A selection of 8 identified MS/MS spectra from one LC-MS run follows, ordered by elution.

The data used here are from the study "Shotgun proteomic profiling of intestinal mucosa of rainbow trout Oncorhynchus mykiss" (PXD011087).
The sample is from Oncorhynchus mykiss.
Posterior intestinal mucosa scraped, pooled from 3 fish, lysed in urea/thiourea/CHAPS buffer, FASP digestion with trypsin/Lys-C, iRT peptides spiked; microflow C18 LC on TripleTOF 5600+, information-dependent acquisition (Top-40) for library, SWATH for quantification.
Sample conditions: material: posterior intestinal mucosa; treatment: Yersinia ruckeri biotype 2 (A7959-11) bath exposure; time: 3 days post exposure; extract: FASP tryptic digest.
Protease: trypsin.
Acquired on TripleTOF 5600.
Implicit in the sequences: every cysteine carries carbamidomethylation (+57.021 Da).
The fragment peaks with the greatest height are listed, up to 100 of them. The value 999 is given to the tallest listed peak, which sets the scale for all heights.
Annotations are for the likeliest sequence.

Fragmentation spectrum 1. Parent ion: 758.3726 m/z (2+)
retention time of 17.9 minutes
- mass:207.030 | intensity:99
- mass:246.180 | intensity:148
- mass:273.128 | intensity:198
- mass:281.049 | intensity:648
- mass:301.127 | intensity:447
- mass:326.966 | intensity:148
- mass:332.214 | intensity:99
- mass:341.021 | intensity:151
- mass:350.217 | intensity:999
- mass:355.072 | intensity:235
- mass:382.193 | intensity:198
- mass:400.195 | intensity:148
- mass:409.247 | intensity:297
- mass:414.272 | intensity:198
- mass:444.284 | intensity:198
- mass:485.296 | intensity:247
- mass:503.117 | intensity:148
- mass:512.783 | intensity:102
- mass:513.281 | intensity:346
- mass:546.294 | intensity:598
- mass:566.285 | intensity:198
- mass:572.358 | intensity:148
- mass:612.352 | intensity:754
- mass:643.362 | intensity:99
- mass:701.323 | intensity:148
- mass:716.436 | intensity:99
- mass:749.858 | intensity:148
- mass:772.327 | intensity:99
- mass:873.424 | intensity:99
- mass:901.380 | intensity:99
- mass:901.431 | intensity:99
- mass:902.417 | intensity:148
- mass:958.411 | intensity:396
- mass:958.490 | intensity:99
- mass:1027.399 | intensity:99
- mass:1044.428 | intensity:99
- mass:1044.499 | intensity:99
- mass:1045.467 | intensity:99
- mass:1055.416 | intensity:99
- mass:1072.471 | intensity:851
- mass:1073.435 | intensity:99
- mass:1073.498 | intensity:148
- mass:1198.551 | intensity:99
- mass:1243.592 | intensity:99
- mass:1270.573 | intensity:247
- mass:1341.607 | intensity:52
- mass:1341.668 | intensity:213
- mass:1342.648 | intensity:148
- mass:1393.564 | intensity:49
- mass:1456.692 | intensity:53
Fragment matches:
- 1072.47: b10
- 958.41: b9
- 1270.57: b12
- 444.28: y4
- 246.18: y2
- 400.20: b3
- 701.32: b6
- 749.86: p-NH3 2+
ID: RNEATEAEGNPTVK (highly likely, 90%)
Molecular formula: C61H102N20O25; Theoretical neutral mass: 1514.7325 Da; Intensity explained: 21%

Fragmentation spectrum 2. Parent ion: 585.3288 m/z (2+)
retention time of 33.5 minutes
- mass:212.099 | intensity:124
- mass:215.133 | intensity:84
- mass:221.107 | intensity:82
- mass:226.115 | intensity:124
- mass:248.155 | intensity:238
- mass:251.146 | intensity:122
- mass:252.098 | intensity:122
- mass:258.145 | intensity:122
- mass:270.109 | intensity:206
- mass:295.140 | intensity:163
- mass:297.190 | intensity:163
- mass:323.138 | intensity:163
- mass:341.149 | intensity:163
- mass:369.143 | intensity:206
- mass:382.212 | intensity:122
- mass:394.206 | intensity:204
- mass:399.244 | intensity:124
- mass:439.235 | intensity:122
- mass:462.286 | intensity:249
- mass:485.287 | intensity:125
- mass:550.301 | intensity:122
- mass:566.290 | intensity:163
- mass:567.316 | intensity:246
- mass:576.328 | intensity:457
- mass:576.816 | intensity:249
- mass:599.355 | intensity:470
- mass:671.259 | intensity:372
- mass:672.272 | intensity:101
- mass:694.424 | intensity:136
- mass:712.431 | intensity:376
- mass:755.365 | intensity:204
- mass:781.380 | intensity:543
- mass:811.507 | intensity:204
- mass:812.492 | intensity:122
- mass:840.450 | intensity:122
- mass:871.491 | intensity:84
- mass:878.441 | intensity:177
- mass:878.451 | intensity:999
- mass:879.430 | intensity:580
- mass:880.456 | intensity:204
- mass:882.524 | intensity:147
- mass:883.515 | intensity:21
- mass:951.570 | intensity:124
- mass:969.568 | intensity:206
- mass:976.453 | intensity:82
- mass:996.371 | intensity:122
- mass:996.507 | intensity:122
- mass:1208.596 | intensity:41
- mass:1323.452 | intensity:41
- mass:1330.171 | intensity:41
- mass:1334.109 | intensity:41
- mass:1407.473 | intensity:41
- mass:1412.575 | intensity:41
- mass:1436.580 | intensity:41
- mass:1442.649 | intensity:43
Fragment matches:
- 599.36: y5
- 576.33: p-H2O 2+
- 712.43: y6
- 462.29: y4
- 576.82: p-NH3 2+
- 248.16: y2
- 270.11: b3-H2O
- 969.57: y9
- 811.51: y7
- 341.15: b4-H2O
- 882.52: y8
- 694.42: y6-H2O
- 485.29: y9 2+
- 951.57: y9-H2O
- 258.15: int(SAV)
ID: EASAVLHTITK (almost certain, 99%)
Molecular formula: C51H88N14O17; Theoretical neutral mass: 1168.6452 Da; Intensity explained: 34%

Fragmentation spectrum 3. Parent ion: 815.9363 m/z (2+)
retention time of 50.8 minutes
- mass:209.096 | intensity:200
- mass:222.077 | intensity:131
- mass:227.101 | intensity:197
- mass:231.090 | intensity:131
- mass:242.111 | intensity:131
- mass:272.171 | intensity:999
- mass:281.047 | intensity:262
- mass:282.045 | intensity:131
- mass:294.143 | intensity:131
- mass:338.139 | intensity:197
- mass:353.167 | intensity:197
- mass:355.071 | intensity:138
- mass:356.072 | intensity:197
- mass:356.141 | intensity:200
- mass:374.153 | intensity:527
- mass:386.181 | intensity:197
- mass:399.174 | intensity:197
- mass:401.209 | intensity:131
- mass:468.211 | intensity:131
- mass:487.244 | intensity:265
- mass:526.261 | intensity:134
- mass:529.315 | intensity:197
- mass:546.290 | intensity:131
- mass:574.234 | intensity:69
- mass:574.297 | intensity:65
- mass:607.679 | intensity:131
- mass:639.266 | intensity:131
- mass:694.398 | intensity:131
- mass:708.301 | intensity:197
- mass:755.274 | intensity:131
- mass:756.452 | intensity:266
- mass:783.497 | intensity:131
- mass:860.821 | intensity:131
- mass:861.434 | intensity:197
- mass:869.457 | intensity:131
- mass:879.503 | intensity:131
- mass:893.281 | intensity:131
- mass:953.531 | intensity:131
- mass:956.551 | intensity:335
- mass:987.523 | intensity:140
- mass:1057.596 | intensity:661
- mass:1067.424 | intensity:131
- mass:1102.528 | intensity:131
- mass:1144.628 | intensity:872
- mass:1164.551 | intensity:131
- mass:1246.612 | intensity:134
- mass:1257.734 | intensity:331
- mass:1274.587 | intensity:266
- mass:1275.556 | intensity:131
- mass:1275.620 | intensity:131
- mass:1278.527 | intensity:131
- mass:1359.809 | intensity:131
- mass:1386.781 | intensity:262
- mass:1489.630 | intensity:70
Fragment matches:
- 272.17: y2
- 1144.63: y10
- 1057.60: y9
- 374.15: b3
- 956.55: y8
- 1257.73: y11
- 487.24: b4
- 1386.78: y12
- 356.14: b3-H2O
- 227.10: b2-H2O
- 529.32: y4
- 401.21: y3
ID: [+42.0106]-TTEISTSINIKEPR (almost certain, 99%)
Molecular formula: C69H119N19O26; Theoretical neutral mass: 1629.8574 Da; Intensity explained: 44%

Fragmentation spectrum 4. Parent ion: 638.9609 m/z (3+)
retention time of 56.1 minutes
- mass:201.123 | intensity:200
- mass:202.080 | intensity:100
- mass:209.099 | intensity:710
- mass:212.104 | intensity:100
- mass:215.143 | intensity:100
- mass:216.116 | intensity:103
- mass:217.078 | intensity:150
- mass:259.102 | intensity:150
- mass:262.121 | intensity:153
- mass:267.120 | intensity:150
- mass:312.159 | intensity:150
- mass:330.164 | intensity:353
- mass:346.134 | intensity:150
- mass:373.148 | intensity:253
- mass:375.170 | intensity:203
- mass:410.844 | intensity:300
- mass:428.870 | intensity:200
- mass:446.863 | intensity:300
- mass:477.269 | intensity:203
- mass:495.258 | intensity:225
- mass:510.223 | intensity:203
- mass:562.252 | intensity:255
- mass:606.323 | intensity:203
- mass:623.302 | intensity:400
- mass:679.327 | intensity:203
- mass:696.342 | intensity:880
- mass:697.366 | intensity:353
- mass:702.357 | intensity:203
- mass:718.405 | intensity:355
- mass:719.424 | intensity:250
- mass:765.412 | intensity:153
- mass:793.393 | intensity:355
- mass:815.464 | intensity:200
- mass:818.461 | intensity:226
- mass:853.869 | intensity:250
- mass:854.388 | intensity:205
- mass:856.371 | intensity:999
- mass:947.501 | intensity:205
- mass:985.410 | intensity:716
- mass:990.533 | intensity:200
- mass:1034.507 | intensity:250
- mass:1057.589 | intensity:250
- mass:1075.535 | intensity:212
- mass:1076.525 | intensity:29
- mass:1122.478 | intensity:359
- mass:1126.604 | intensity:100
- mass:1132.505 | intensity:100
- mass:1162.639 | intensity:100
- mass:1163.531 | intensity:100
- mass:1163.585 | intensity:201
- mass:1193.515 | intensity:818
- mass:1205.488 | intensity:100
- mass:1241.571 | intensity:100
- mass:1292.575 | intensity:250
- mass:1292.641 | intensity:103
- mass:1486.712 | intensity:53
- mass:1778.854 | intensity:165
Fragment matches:
- 856.37: y6
- 696.34: y5
- 1193.52: y9
- 985.41: y7
- 209.10: b2
- 1122.48: y8
- 793.39: b7
- 373.15: int(AWD)
- 1292.58: y10
ID: HAWDLVAHECPNYFR (highly likely, 90%)
Molecular formula: C87H119N25O23S; Theoretical neutral mass: 1913.8631 Da; Intensity explained: 37%

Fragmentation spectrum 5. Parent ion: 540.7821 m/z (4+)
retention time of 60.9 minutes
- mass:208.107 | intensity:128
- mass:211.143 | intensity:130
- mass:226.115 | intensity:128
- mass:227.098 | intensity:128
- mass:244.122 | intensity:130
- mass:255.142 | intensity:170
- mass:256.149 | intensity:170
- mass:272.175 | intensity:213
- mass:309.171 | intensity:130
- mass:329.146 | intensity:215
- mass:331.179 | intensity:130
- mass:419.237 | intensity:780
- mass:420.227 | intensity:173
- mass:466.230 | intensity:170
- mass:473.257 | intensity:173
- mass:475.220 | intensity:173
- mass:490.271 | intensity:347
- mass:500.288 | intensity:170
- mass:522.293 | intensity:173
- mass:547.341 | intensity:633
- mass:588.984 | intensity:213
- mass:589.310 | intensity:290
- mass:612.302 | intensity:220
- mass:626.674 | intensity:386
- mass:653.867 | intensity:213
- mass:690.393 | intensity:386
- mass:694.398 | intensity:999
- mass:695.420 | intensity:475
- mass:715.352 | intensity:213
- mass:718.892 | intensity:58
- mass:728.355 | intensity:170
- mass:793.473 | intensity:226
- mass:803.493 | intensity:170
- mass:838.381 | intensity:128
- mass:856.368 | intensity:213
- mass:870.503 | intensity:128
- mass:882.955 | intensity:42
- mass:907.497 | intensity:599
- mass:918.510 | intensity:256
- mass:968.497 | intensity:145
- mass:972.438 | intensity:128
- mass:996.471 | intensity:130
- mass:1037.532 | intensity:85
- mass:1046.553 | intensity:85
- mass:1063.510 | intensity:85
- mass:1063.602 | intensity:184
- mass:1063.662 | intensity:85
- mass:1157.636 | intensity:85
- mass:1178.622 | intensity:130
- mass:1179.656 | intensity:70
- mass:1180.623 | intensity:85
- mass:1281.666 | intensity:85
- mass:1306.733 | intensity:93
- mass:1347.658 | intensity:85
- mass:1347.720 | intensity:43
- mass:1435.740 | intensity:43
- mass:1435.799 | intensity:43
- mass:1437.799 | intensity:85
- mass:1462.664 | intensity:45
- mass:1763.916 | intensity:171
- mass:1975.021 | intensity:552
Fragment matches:
- 694.40: y5
- 419.24: y3
- 547.34: y4
- 793.47: y6
- 329.15: int(GAEA)
- 272.18: y2
- 653.87: y11 2+
- 1063.60: y9
- 1763.92: y16
- 255.14: y2-NH3
- 1178.62: y10
- 1306.73: y11
ID: ADPLGAEAEKDGVNVFKFPR (highly likely, 90%)
Molecular formula: C97H150N26O30; Theoretical neutral mass: 2159.1011 Da; Intensity explained: 33%

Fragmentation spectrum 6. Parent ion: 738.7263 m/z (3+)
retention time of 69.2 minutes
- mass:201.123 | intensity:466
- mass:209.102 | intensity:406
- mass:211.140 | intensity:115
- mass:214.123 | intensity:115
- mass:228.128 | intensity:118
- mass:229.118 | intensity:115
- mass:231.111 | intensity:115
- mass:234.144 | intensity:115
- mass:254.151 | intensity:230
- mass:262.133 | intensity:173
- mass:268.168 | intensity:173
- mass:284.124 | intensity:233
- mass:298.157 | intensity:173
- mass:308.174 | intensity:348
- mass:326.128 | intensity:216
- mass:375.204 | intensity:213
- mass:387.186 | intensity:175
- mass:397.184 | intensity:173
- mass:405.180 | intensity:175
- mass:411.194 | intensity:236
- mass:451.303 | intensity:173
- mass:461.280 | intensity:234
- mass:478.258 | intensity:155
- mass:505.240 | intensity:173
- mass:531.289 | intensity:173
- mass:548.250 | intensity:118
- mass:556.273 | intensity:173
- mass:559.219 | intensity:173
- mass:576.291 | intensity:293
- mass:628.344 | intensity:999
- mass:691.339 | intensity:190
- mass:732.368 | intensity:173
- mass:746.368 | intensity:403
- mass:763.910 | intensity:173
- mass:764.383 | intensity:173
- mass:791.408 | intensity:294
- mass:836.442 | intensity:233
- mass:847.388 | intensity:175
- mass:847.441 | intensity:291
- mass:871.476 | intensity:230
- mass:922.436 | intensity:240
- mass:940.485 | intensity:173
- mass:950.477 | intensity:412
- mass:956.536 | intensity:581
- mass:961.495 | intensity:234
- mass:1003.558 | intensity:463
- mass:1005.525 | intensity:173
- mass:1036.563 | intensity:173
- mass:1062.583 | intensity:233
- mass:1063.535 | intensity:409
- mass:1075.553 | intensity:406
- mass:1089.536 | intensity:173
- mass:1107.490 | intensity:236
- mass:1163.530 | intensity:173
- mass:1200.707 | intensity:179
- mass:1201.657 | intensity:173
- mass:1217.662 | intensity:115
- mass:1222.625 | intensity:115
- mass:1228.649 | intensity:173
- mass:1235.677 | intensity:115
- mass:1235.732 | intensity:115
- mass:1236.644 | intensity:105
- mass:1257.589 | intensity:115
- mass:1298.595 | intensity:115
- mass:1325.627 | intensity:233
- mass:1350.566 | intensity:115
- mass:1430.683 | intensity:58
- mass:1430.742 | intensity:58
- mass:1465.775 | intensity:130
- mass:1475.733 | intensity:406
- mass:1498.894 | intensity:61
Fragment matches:
- 1003.56: y19 2+
- 950.48: y8
- 209.10: b2
- 308.17: b3
- 576.29: y5
- 461.28: y4
- 961.50: b10-H2O
- 836.44: y7
- 1465.78: y13
- 1217.66: y11-H2O
- 1235.68: y11
ID: AHVLAASVETATLNFLDKGEK (highly likely, 90%)
Molecular formula: C98H160N26O32; Theoretical neutral mass: 2213.1692 Da; Intensity explained: 19%

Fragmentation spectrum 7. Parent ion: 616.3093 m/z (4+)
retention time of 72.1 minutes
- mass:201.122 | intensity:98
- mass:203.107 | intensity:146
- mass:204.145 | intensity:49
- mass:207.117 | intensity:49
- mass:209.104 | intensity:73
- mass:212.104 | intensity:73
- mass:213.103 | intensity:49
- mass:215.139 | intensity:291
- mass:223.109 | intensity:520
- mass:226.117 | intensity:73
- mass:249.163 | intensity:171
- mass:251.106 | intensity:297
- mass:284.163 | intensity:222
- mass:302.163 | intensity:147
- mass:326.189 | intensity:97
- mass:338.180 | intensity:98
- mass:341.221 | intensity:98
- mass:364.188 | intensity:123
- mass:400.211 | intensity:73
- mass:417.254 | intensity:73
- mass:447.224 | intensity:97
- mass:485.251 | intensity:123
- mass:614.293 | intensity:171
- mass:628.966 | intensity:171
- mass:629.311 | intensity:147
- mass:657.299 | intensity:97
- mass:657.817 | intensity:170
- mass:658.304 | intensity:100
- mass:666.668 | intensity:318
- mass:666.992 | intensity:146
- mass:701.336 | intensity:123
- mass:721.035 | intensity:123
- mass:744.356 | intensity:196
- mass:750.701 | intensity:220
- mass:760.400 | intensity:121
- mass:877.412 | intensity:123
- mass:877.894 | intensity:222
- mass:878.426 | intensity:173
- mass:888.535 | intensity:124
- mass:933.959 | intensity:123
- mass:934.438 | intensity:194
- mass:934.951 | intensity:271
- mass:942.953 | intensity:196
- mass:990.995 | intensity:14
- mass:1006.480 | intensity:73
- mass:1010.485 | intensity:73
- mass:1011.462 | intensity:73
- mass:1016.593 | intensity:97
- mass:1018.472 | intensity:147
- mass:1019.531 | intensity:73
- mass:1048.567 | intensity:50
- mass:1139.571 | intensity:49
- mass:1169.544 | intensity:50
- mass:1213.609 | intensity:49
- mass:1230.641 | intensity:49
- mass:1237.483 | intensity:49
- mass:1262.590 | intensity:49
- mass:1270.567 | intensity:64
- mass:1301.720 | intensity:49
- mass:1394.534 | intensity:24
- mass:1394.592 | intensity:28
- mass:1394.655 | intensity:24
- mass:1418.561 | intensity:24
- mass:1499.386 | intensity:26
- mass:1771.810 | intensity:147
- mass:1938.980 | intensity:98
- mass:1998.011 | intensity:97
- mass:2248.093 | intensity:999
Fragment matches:
- 2248.09: y17
- 666.67: y15 3+
- 215.14: b2
- 284.16: b3-H2O
- 877.89: y13-NH3 2+
- 942.95: y14 2+
- 934.44: y14-NH3 2+
- 614.29: y4
- 628.97: y14 3+
- 1771.81: y13
- 364.19: int(LSY)
- 933.96: y14-H2O 2+
- 485.25: y3
- 721.04: y16 3+
- 877.41: y13-H2O 2+
- 201.12: int(LS)
- 338.18: y2
- 447.22: b4-H2O
- 1998.01: y15
- 1010.49: y7-H2O
- 1011.46: y7-NH3
- 991.00: y15-NH3 2+
ID: TLSYIITELDEREREEFYR (highly likely, 90%)
Molecular formula: C109H168N28O37; Theoretical neutral mass: 2461.2125 Da; Intensity explained: 45%

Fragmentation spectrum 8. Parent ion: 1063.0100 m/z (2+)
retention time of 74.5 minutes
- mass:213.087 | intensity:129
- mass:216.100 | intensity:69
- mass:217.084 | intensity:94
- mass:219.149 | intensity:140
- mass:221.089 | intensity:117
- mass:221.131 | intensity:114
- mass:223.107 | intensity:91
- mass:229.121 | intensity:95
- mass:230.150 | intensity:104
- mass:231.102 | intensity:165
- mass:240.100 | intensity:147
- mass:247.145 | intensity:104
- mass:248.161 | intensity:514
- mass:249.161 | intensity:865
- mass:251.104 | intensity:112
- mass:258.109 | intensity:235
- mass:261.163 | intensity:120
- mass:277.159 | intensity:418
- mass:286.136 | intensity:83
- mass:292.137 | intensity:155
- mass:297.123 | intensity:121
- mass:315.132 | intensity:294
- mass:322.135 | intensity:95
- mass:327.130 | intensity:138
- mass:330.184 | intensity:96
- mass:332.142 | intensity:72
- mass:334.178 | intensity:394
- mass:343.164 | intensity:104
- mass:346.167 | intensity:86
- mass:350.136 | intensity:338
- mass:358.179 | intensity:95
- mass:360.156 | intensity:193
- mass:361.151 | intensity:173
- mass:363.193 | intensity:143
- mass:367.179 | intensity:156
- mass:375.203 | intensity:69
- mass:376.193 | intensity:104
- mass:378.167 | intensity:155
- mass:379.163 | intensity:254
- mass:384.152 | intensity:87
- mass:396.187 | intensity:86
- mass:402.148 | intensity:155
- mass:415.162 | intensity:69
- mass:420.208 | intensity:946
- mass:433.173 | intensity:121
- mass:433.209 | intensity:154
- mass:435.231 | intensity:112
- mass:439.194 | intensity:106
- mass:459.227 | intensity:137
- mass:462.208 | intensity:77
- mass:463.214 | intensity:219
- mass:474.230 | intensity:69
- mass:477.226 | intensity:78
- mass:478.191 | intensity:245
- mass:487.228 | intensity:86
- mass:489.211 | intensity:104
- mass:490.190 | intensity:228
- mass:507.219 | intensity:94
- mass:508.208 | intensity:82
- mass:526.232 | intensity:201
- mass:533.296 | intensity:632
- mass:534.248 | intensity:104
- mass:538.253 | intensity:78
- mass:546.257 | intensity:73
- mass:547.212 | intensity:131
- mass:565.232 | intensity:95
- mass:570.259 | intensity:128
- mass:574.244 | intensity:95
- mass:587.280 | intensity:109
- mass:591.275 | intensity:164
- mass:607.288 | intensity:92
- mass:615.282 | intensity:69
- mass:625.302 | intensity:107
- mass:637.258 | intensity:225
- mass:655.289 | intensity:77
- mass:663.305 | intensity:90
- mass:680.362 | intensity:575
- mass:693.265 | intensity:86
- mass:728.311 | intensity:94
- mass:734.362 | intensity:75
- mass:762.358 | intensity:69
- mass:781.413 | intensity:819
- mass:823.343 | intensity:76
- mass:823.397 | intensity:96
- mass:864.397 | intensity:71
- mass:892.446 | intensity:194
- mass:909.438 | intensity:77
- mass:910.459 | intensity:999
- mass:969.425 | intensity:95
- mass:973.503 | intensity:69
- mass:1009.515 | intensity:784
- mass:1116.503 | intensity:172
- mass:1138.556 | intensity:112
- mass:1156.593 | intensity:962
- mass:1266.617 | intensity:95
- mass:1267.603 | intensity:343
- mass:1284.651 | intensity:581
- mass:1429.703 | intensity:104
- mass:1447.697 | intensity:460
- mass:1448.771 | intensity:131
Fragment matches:
- 910.46: y8
- 1156.59: y10
- 420.21: y4
- 249.16: a2
- 781.41: y7
- 1009.52: y9
- 533.30: y5
- 1284.65: y11
- 680.36: y6
- 248.16: y2
- 1447.70: y12
- 277.16: b2
- 334.18: b3
- 1267.60: y11-NH3
- 350.14: int(YGE)
- 315.13: int(GEQ)
- 379.16: int(QSY)
- 478.19: int(YGEQ)
- 258.11: int(EQ)
- 463.21: b4
- 526.23: int(SYQF)
- 892.45: y8-H2O
- 360.16: int(ETF-H2O)
- 361.15: int(QSY-H2O)
- 1116.50: b9
- 591.28: b5
- 378.17: int(ETF)
- 433.21: int(FLGD)
- 240.10: int(EQ-H2O)
- 363.19: y3
- 219.15: int(FV-CO)
- 261.16: int(FL)
- 251.10: int(SY)
- 1138.56: y10-H2O
- 230.15: y2-H2O
- 247.15: int(FV)
- 1429.70: y12-H2O
- 823.40: y14-NH3 2+
- 229.12: int(VE)
- 574.24: b5-NH3
- 1266.62: y11-H2O
- 969.43: b8
- 217.08: int(DT)
- 507.22: int(QSYQ)
- 223.11: int(SY-CO)
- 346.17: y3-NH3
- 508.21: int(EQSY)
- 216.10: int(QS)
- 375.20: int(QFV)
ID: LYGEQSYQFVETFLGDTK (almost certain, 99%)
Molecular formula: C98H141N21O32; Theoretical neutral mass: 2124.0052 Da; Intensity explained: 73%